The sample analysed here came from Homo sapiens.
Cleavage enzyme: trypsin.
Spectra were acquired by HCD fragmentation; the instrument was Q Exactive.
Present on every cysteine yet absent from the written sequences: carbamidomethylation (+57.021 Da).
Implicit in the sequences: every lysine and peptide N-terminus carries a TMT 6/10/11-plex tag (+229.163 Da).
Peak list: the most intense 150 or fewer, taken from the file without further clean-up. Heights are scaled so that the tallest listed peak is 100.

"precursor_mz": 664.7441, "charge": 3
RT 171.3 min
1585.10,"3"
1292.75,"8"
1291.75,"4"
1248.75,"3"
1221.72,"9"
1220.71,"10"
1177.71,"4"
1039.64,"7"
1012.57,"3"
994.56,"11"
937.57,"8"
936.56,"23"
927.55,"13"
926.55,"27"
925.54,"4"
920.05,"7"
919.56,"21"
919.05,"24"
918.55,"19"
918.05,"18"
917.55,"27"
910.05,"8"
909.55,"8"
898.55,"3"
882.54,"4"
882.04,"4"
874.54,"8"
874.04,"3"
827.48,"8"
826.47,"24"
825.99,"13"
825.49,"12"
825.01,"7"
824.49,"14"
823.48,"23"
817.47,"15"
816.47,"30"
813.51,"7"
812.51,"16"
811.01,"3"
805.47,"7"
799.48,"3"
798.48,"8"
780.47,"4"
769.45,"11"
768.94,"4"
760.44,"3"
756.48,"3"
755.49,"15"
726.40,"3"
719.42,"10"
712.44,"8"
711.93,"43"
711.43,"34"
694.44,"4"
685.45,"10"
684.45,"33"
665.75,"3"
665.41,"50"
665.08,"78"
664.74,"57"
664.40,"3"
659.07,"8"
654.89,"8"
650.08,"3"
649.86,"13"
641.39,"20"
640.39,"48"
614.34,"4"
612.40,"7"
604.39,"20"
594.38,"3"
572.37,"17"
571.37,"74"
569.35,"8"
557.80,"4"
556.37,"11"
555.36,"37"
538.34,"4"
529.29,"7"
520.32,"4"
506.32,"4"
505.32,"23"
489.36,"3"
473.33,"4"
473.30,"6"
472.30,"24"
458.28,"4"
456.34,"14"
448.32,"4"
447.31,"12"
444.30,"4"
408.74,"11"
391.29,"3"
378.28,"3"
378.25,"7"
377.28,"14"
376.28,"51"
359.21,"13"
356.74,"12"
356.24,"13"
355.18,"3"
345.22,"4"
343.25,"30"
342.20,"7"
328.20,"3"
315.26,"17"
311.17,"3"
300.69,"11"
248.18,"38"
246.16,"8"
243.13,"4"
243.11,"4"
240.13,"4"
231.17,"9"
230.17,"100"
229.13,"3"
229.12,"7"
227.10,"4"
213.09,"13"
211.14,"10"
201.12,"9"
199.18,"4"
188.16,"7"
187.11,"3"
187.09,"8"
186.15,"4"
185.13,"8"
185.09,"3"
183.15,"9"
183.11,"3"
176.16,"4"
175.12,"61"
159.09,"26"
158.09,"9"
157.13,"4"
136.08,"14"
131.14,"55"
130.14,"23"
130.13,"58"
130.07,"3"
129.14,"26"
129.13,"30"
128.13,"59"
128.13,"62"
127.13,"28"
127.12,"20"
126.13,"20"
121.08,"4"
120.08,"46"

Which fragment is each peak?
126.13: reporter
127.12: reporter
127.13: reporter
128.13: reporter
128.13: reporter
129.13: reporter
129.14: reporter
130.13: reporter
130.14: reporter
131.14: reporter
158.09: y1-17
175.12: y1
229.13: y2-17
230.17: tag ion
231.17: tag ion+i
243.11: internal AGN
246.16: y2
315.26: a1
328.20: y3-17
342.20: internal LDI
343.25: b1
345.22: y3
356.24: y6^2
356.74: y6^2+i
456.34: b2
538.34: y5-17
555.36: y5
556.37: y5+i
571.37: b3
572.37: b3+i
654.89: y12^2
659.07: prec-17^3
664.74: prec^3
665.08: prec^3+i
665.41: prec^3+2i
665.75: prec^3+3i
684.45: b4
685.45: b4+i
694.44: y6-17
711.43: y13^2
711.93: y13^2+i
712.44: y13^2+2i
755.49: b5
760.44: y14-17^2
768.94: y14^2
812.51: b6
813.51: b6+i
823.48: y7-17
824.49: y7-17+i
825.49: y7-17+2i
874.04: b14^2
926.55: b7
927.55: b7+i
936.56: y8-17
937.57: y8-17+i
1039.64: b8
1220.71: y11-17
1221.72: y11-17+i
1291.75: y12-17

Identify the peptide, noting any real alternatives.
LLDIAGNLLERPLVAR
Confidence: very high, 99%